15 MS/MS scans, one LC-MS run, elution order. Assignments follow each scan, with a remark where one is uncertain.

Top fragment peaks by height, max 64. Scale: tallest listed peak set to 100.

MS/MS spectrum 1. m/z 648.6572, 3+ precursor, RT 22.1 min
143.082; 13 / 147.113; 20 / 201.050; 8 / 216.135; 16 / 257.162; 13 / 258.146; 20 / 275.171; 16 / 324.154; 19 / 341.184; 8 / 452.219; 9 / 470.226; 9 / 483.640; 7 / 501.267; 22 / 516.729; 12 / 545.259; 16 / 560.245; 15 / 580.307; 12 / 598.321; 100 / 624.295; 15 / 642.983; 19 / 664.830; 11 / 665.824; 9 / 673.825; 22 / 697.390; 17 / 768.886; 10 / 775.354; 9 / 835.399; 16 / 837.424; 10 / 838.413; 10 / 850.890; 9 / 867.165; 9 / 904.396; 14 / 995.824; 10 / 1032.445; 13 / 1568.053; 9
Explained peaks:
y_5+	598.321
b_12++	673.825
y_4+	501.267
y_1+	147.113
y_2-NH3+	258.146
p-NH3+++	642.983
internal PPE	324.154
y_6+	697.390
b_15++	835.399
internal SK	216.135
y_2+	275.171
b_5+	545.259
b_11++	624.295
b_10++	560.245
b_8+	904.396
b_9+	1032.445
b_2+	143.082
y_2-H2O+	257.162
y_5-H2O+	580.307
b_9++	516.729
b_12-H2O++	664.830
y_13++	768.886
y_14++	837.424
b_7+	775.354
Likeliest peptide: AAQHHTEEQSKVPPEQK, confident, 99%
From protein: RNA-binding protein 28 (RBM28, Q9NW13); Measured neutral mass: 1942.950 Da

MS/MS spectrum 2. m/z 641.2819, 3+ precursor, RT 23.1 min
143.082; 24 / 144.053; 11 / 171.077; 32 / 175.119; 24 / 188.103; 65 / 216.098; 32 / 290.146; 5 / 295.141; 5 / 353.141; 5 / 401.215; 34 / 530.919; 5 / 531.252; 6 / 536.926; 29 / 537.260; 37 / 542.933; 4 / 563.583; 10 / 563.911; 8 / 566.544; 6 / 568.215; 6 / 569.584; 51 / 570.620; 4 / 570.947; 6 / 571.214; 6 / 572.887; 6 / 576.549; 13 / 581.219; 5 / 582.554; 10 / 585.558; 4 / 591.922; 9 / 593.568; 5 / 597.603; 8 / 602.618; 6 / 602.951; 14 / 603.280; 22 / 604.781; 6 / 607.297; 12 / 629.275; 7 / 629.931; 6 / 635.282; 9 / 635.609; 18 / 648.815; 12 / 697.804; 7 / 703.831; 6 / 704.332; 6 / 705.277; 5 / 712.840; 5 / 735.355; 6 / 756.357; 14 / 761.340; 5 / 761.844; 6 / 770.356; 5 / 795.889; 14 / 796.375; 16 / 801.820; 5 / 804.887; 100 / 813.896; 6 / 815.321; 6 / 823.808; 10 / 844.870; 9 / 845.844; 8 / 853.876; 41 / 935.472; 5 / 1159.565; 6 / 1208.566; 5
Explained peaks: -
Likeliest peptide: unassigned
Measured neutral mass: 1920.824 Da

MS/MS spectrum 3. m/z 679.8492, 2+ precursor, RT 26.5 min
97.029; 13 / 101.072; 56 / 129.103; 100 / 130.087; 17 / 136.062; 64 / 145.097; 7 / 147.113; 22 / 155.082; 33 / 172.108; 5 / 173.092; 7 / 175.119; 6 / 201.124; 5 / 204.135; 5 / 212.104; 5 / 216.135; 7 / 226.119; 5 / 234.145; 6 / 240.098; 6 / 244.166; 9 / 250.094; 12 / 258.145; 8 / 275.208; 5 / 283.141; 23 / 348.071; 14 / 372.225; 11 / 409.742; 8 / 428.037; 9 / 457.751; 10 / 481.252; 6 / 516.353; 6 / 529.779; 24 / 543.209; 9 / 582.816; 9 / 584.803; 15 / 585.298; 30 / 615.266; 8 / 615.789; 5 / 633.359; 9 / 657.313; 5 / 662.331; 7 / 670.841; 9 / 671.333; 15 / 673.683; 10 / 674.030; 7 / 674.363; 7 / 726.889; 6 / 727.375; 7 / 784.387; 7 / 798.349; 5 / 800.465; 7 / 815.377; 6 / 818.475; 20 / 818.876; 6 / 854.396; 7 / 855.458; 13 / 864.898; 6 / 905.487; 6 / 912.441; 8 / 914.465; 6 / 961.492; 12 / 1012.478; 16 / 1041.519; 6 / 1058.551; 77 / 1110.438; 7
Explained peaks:
y_1-H2O+	129.103
y_9+	1058.551
immonium Q	101.072
b_2-H2O+	155.082
y_10-NH3++	585.298
y_9++	529.779
b_3-H2O+	283.141
y_1+	147.113
y_1-NH3+	130.087
p-NH3++	671.333
y_10-H2O++	584.803
y_8+	961.492
internal PSEND	543.209
p-H2O++	670.841
y_2-NH3+	258.145
a_2+	145.097
b_2+	173.092
y_9-NH3+	1041.519
y_4+	516.353
y_8++	481.252
Likeliest peptide: ATQPSENDKLQK, fairly confident, 90%
From protein: A-kinase anchor protein 9 (AKAP9, Q99996); Measured neutral mass: 1357.684 Da

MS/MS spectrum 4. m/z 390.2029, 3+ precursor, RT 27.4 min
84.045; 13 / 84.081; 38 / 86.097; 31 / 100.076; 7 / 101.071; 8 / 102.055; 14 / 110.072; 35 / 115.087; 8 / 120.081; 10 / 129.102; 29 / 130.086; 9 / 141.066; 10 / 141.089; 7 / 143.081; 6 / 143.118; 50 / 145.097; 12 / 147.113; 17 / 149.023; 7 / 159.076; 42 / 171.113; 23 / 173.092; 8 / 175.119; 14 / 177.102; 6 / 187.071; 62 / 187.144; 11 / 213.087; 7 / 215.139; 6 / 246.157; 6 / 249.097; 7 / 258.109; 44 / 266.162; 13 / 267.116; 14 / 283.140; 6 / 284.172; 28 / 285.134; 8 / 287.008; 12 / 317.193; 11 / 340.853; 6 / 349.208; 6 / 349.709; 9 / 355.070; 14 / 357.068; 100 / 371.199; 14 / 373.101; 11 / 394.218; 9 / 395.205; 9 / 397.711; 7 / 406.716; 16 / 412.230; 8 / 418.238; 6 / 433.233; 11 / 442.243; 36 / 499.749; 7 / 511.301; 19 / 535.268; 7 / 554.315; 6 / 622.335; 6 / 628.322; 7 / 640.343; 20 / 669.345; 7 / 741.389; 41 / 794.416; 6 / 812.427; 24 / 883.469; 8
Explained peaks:
a_2+	143.118
internal ADA	258.109
y_6+	741.389
immonium K-NH3	84.081
immonium H	110.072
y_1-H2O+	129.102
y_2+	284.172
y_7+	812.427
b_2+	171.113
y_5+	640.343
y_4+	511.301
y_1+	147.113
y_7++	406.716
immonium E	102.055
y_6++	371.199
immonium E-H2O	84.045
y_2-H2O+	266.162
y_8-H2O++	433.233
y_3-H2O+	394.218
y_3-NH3+	395.205
y_1-NH3+	130.086
y_3+	412.230
immonium Q	101.071
y_8+	883.469
y_7-H2O++	397.711
y_9++	499.749
y_10++	535.268
y_5-H2O+	622.335
y_7-H2O+	794.416
Likeliest peptide: VADAATEVQHK, confident, 99%
From protein: Centrosomal protein of 170 kDa (CEP170, Q5SW79); Measured neutral mass: 1167.587 Da

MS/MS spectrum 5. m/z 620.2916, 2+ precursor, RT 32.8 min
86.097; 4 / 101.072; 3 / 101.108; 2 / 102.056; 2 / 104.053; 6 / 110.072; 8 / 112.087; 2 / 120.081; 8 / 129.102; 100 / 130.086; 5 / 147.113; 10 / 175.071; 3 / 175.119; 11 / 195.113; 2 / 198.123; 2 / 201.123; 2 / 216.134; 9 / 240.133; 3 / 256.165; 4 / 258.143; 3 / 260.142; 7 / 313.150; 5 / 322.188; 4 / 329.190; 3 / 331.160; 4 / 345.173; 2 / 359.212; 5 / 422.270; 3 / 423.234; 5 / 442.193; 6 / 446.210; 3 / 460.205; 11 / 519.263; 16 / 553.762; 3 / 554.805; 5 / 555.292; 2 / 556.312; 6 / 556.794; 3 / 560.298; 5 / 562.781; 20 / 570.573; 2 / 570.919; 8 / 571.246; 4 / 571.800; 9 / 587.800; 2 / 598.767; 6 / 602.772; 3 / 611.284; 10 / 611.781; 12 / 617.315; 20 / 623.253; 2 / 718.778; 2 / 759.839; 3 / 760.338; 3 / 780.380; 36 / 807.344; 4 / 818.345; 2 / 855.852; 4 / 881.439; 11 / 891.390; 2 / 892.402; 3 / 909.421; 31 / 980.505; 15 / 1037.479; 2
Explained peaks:
y_6+	780.380
y_7+	909.421
y_5+	617.315
y_9++	562.781
y_8++	519.263
p-NH3++	611.781
y_1+	175.119
b_4+	460.205
p-H2O++	611.284
internal SK	216.134
immonium F	120.081
immonium H	110.072
b_4-H2O+	442.193
y_4+	560.298
y_3+	423.234
b_3-H2O+	313.150
b_3+	331.160
y_2+	322.188
internal KE	258.143
y_7-H2O++	446.210
y_7-NH3+	892.402
a_2+	175.071
internal KE-H2O	240.133
immonium R-NH3	112.087
immonium E	102.056
immonium K	101.108
internal SK-H2O	198.123
Likeliest peptide: DSKEYGHTFR, confident, 99%
From protein: Small ribosomal subunit protein mS39 (PTCD3, Q96EY7); Measured neutral mass: 1238.569 Da

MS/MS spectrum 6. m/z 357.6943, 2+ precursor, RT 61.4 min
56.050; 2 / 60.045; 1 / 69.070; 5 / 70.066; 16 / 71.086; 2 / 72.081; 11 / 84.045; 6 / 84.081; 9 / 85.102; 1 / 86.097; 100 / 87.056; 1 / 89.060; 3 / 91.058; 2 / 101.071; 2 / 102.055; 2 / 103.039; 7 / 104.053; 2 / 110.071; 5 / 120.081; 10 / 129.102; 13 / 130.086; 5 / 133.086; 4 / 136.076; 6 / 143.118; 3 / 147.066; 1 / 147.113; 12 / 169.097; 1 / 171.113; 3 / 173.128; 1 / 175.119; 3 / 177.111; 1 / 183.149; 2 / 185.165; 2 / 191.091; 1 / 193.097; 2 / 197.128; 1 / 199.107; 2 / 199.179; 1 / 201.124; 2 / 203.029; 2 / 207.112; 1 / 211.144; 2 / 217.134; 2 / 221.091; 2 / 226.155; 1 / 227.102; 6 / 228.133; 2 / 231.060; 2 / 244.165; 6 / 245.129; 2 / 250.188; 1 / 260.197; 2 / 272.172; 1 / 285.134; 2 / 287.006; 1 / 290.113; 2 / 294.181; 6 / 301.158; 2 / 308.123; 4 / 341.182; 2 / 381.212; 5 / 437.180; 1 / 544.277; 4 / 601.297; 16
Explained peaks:
immonium L/I	86.097
y_6+	601.297
immonium P	70.066
y_1-H2O+	129.102
y_1+	147.113
immonium K-NH3	84.081
immonium E-H2O	84.045
internal PE	227.102
y_1-NH3+	130.086
y_5+	544.277
b_2+	171.113
a_2+	143.118
immonium E	102.055
b_3+	228.133
internal PE-CO	199.107
immonium N	87.056
Likeliest peptide: LGGNPEK, doubtful, 30%; or other, leaning, 70%
Measured neutral mass: 713.374 Da

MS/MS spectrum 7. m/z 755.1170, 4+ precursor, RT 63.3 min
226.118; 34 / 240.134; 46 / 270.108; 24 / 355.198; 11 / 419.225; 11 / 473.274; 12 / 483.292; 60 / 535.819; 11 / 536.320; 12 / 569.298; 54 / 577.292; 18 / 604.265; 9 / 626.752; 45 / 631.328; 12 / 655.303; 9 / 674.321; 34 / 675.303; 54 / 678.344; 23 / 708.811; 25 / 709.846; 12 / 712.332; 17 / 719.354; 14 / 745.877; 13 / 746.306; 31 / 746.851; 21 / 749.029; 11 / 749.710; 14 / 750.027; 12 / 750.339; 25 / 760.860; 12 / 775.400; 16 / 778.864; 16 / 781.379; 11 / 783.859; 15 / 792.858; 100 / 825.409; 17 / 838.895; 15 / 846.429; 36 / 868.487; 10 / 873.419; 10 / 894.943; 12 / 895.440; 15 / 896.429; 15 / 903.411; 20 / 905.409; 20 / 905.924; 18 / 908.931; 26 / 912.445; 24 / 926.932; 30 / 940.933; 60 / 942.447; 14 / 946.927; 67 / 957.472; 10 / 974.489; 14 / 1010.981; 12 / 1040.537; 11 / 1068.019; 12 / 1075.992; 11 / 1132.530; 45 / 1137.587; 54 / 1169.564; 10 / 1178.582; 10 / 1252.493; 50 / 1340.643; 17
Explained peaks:
b_14++	792.858
y_5+	483.292
b_18++	940.933
y_12++	569.298
y_12+	1137.587
internal APA	240.134
internal PAG	226.118
b_12++	708.811
internal PGD	270.108
b_17++	905.409
b_14-H2O++	783.859
y_11+	1040.537
y_9+	868.487
Likeliest peptide: NRDRAEEPM[+15.9949]ATEPAPAGAPGDLGSQPPAAK, tentative, 60%; or other, tentative, 40%
Measured neutral mass: 3016.439 Da

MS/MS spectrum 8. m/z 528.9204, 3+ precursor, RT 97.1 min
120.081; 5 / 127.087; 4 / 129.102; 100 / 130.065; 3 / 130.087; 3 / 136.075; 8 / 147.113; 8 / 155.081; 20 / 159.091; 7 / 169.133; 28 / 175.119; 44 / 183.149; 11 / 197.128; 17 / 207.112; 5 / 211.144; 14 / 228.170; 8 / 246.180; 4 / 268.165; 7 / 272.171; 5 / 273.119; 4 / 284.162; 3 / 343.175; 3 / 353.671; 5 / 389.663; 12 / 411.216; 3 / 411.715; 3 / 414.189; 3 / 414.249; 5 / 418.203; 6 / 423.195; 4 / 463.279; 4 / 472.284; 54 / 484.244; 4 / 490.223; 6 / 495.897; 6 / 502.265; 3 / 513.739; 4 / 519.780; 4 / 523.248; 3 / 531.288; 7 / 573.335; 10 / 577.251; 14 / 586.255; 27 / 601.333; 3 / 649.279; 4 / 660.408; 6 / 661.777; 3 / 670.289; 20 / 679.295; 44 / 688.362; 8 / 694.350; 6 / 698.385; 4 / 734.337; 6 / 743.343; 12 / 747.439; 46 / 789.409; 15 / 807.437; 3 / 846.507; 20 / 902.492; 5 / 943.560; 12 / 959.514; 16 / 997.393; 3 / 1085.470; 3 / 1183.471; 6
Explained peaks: -
Likeliest peptide: none found
Measured neutral mass: 1583.739 Da

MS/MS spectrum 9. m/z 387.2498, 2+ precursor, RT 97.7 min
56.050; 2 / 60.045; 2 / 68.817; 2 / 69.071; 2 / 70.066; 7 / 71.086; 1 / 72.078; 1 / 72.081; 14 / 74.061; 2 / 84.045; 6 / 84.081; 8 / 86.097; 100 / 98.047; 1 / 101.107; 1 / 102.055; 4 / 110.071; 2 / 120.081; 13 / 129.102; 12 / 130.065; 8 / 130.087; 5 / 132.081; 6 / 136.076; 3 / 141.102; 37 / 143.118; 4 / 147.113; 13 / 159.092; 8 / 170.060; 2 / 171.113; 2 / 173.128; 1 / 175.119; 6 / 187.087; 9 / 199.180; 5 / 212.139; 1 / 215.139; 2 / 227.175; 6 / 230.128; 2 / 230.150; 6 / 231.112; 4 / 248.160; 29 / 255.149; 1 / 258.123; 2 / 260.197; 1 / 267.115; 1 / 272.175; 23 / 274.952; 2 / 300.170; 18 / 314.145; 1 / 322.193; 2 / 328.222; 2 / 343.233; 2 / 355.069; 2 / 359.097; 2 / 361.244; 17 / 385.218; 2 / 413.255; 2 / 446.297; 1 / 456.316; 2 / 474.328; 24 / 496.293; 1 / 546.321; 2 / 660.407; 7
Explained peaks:
immonium L/I	86.097
y_3+	361.244
y_1+	147.113
y_1-H2O+	129.102
immonium K-NH3	84.081
y_6+	660.407
y_1-NH3+	130.087
a_2+	143.118
b_4+	413.255
immonium T	74.061
b_2+	171.113
y_3-H2O+	343.233
y_6-NH3++	322.193
y_2+	260.197
b_5-H2O+	496.293
immonium K	101.107
Likeliest peptide: LGNKTLK, leaning, 70%; or other, doubtful, 30%
Measured neutral mass: 772.485 Da

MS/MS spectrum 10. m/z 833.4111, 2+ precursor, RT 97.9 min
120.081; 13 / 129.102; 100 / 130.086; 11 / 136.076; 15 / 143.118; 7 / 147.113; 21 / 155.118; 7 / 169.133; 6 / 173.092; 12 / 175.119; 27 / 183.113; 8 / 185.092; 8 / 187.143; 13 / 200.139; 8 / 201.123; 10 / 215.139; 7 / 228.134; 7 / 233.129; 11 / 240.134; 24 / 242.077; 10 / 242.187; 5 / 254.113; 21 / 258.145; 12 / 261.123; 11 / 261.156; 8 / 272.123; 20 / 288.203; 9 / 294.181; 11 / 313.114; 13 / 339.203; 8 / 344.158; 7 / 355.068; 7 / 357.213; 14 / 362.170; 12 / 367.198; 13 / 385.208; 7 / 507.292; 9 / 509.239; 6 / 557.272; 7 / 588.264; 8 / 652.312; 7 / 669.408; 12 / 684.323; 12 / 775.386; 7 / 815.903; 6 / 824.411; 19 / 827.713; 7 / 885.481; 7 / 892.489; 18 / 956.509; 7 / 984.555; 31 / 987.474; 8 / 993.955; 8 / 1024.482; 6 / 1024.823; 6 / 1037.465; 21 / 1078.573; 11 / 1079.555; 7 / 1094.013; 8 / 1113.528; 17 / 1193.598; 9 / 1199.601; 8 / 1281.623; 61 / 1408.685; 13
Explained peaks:
y_1-H2O+	129.102
b_2-H2O+	240.134
y_1+	147.113
p-H2O++	824.411
y_10+	892.489
y_14+	1408.685
immonium F	120.081
b_2+	258.145
y_1-NH3+	130.086
y_11+	1078.573
y_2+	294.181
y_5+	507.292
y_12+	1193.598
b_5+	588.264
internal GLG	228.134
Likeliest peptide: EKSQDWGSAGLGGVFK, fairly confident, 90%
Measured neutral mass: 1664.808 Da

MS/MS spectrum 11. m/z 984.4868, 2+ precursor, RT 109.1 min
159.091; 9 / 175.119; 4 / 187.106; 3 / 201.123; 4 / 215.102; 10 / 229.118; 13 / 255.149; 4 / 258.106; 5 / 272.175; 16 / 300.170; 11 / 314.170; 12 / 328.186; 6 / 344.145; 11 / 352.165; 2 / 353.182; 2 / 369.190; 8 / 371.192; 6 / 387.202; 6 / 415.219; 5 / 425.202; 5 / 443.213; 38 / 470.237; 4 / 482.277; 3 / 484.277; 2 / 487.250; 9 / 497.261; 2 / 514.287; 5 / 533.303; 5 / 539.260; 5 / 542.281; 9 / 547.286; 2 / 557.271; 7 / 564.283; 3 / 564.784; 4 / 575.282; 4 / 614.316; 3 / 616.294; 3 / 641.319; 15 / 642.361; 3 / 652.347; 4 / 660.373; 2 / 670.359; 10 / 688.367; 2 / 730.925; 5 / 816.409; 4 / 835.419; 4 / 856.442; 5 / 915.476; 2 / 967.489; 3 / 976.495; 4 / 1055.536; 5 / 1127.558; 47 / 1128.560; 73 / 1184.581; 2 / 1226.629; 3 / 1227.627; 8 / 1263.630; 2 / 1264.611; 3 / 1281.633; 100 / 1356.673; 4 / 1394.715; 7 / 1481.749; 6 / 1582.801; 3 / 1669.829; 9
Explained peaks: -
Likeliest peptide: unknown
Measured neutral mass: 1966.959 Da
Part of the spectrum fits: WLSTSIPEAQWHSSLAR/2 at m/z 985.00, with y_1+ 175.119, b_2+ 300.170, b_3+ 387.202, y_5+ 533.303, b_5+ 575.282, y_6+ 670.359, b_6+ 688.367, y_7+ 856.442, y_9+ 1055.536, y_10+ 1184.581, y_11+ 1281.633, y_12+ 1394.715, y_13+ 1481.749, y_14+ 1582.801, y_15+ 1669.829

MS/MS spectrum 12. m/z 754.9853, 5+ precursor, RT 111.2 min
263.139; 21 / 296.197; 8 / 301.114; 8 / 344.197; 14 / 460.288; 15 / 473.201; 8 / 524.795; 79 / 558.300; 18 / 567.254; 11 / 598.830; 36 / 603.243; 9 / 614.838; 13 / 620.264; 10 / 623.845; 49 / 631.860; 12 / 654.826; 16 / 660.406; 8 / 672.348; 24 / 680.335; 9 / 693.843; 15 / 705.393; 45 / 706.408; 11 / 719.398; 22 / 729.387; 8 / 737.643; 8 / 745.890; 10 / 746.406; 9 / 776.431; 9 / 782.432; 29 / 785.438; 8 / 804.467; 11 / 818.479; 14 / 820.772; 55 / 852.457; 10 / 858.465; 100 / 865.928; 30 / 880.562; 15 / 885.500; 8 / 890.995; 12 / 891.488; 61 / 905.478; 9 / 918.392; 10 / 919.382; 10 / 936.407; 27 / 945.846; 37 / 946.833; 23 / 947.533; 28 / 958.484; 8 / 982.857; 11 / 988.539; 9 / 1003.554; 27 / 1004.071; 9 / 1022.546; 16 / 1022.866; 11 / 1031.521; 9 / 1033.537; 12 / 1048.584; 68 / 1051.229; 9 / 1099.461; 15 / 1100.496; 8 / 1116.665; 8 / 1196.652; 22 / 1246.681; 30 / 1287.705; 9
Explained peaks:
y_25+++	858.465
y_26+++	891.488
y_24+++	820.772
y_27+++	945.846
y_23+++	782.432
y_18++	947.533
b_9+	936.407
y_10+	1003.554
y_14++	719.398
internal YV	263.139
y_4+	460.288
b_10+	1099.461
y_8+	818.479
y_17++	890.995
b_6+	620.264
b_9-H2O+	918.392
b_9-NH3+	919.382
y_30+++	1051.229
b_6-NH3+	603.243
y_28+++	988.539
y_19++	1004.071
y_6+	660.406
internal ADN	301.114
b_5+	473.201
Likeliest peptide: TAADNFSTQYVLDGSGHILSQKPSHLGQGTTVTALR, fairly confident, 90%
From protein: PMS1 protein homolog 1 (PMS1, P54277); Measured neutral mass: 3769.890 Da

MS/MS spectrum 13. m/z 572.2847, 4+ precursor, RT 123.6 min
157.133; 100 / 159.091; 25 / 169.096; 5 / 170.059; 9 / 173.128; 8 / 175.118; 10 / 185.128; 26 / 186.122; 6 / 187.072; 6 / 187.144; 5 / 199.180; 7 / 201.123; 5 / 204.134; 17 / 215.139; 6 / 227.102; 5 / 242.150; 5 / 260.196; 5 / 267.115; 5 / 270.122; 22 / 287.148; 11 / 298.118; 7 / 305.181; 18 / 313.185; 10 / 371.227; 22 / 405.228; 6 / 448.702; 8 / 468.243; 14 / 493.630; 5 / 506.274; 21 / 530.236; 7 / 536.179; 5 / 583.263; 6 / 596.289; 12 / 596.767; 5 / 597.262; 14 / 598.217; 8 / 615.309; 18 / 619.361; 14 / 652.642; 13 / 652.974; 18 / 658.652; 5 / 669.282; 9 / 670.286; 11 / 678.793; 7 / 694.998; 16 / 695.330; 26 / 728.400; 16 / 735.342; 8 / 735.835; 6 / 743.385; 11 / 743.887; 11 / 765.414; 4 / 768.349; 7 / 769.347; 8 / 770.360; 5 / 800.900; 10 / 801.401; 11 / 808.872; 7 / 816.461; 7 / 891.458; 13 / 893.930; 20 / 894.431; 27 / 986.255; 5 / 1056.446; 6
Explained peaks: -
Likeliest peptide: unidentified
Measured neutral mass: 2285.110 Da
Part of the spectrum fits: AIQWGEDGRPFHYLFYTGK/4 at m/z 572.03, with b_2+ 185.128, y_2+ 204.134, y_3+ 305.181, b_3+ 313.185, y_4+ 468.243, y_5+ 615.309, y_6+ 728.400, y_7+ 891.458

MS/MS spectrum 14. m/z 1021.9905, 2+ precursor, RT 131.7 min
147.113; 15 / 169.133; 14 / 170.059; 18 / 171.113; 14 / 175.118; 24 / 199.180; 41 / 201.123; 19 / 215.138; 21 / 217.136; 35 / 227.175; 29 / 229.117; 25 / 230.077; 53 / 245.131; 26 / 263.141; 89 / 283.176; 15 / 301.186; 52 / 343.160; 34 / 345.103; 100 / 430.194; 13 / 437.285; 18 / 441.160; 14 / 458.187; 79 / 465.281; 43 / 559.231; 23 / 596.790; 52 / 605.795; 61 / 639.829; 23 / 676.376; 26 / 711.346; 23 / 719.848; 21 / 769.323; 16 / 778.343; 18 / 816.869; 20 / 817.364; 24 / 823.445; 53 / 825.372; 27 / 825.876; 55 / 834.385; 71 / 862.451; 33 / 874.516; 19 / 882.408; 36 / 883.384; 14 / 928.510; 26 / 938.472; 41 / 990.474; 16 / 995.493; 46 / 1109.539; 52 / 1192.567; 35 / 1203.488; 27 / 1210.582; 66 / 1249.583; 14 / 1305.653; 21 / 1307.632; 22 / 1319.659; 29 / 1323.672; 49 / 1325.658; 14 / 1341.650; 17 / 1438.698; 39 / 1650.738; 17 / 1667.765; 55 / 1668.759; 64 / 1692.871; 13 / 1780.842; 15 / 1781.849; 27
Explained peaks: -
Likeliest peptide: not identified
Measured neutral mass: 2041.966 Da

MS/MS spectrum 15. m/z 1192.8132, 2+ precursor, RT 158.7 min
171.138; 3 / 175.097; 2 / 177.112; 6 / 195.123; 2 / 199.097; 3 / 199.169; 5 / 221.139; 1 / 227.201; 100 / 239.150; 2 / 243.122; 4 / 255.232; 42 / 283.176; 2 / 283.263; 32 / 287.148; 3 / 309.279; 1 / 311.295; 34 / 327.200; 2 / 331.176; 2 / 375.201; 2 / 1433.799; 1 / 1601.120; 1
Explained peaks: -
Likeliest peptide: no reliable match
Measured neutral mass: 2383.612 Da

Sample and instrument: The study covers Homo sapiens and Mus musculus. Protein digestion was performed with trypsin. Spectrometer: Q Exactive.